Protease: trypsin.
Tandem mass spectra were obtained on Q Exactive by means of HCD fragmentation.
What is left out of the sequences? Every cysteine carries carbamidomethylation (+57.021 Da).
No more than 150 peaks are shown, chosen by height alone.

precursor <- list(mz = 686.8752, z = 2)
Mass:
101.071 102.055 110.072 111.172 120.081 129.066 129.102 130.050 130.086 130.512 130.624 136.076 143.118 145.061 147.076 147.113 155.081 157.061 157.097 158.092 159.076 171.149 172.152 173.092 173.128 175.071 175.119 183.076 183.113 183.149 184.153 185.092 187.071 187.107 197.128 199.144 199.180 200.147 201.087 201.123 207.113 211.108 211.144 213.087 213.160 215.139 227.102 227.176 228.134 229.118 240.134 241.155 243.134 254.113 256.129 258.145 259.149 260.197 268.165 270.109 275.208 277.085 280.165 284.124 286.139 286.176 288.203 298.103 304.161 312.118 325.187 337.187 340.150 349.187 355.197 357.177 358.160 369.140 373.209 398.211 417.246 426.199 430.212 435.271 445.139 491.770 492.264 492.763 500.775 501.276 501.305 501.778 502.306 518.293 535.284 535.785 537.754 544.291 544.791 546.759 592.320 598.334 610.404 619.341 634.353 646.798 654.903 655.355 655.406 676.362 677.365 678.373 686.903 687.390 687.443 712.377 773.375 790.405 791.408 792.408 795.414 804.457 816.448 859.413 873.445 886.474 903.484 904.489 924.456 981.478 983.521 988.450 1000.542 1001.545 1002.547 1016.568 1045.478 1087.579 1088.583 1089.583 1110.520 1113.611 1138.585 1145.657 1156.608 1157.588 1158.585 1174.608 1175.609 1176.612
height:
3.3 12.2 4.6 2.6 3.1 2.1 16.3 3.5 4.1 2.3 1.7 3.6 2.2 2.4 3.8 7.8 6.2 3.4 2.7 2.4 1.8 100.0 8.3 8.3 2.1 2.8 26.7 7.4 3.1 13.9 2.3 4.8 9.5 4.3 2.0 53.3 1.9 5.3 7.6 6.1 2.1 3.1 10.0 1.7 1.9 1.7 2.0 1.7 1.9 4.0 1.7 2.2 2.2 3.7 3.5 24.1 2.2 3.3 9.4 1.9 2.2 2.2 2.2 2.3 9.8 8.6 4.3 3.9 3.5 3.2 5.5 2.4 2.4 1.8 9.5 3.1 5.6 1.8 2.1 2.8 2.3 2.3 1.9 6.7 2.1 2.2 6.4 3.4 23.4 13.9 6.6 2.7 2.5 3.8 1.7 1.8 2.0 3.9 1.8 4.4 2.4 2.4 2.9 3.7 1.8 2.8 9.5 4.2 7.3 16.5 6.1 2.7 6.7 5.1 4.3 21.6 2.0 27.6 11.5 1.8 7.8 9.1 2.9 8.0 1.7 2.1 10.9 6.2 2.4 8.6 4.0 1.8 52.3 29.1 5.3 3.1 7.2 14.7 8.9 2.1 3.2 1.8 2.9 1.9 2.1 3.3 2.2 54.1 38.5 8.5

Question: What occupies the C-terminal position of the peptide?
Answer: Arginine (R)

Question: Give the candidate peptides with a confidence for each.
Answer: VVSSPLNGTTIER (confidence 99%)

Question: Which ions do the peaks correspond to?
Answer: 175.12 = y1 | 304.16 = y2 | 417.25 = y3 | 518.29 = y4 | 619.34 = y5 | 676.36 = y6 | 790.41 = y7 | 903.48 = y8 | 1000.54 = y9 | 500.78 = y9 2+ | 1087.58 = y10 | 544.29 = y10 2+ | 1174.61 = y11 | 199.14 = b2 | 286.18 = b3 | 373.21 = b4 | 158.09 = y1-NH3 | 773.38 = y7-NH3 | 983.52 = y9-NH3 | 491.77 = y9-H2O 2+ | 492.26 = y9-NH3 2+ | 535.28 = y10-H2O 2+ | 1157.59 = y11-NH3 | 268.17 = b3-H2O | 355.20 = b4-H2O | 171.15 = a2 | 147.08 = internal SS-CO | 157.06 = internal SS-H2O | 157.10 = internal SP-CO | 159.08 = internal GT | 175.07 = internal SS | 183.15 = internal PL-CO | 185.09 = internal SP | 187.11 = internal VS | 197.13 = internal TI-H2O | 211.14 = internal PL | 215.14 = internal TI | 228.13 = internal LN | 243.13 = internal IE | 325.19 = internal PLN | 102.06 = imm. E | 172.15 = a2 13C | 184.15 = internal PL-CO 13C | 200.15 = b2 13C | 492.76 = y9-NH3 2+ 13C | 501.28 = y9 2+ 13C | 501.78 = y9 2+ 13C2 | 535.79 = y10-H2O 2+ 13C | 544.79 = y10 2+ 13C | 677.37 = y6 13C | 678.37 = y6 13C2 | 791.41 = y7 13C | 792.41 = y7 13C2 | 904.49 = y8 13C | 1001.55 = y9 13C | 1002.55 = y9 13C2 | 1088.58 = y10 13C | 1089.58 = y10 13C2 | 1158.59 = y11-NH3 13C | 1175.61 = y11 13C | 1176.61 = y11 13C2
Likely also present: EAEGEM(+15.99)GGYFIR (2+, m/z 687.80): 201.09 = b2 | 288.20 = y2 | 435.27 = y3 | 598.33 = y4 | 655.36 = y5 | 712.38 = y6 | 859.41 = y7 | 988.45 = y8 | 1045.48 = y9